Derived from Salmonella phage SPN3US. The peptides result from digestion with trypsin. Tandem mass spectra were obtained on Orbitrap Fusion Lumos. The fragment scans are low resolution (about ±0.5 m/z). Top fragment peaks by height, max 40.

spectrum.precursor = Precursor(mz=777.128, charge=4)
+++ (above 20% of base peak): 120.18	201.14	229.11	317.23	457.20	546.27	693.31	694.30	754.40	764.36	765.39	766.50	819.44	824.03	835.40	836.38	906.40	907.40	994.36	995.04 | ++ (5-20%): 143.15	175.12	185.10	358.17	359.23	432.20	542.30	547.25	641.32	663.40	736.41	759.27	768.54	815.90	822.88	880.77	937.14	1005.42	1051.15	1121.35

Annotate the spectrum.
120.18 -> imm F, 175.12 -> y1, 201.14 -> a2, 229.11 -> b2, 317.23 -> y3, 432.20 -> y4, 457.20 -> b4, 546.27 -> y5, 547.25 -> y5 iso1, 641.32 -> b6, 693.31 -> y6, 694.30 -> y6 iso1, 736.41 -> b7-H2O, 754.40 -> b7, 764.36 -> y7, 765.39 -> y7 iso1, 815.90 -> b14 2+, 835.40 -> y8, 836.38 -> y8 iso1, 906.40 -> y9, 907.40 -> y9 iso1, 937.14 -> b16 2+, 994.36 -> b17 2+, 1005.42 -> y10, 1051.15 -> b18 2+

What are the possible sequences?
VEIDPSLLEDDKEM(+15.99)LEDLVAAAFNDAAR (confidence 99%)

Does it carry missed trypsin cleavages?
The chain stayed uncut after K12, which makes 1.

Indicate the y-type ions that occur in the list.
y1, y3, y4, y5, y6, y7, y8, y9 and y10.

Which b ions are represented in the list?
b2, b4, b6, b7, b14, b16, b17 and b18.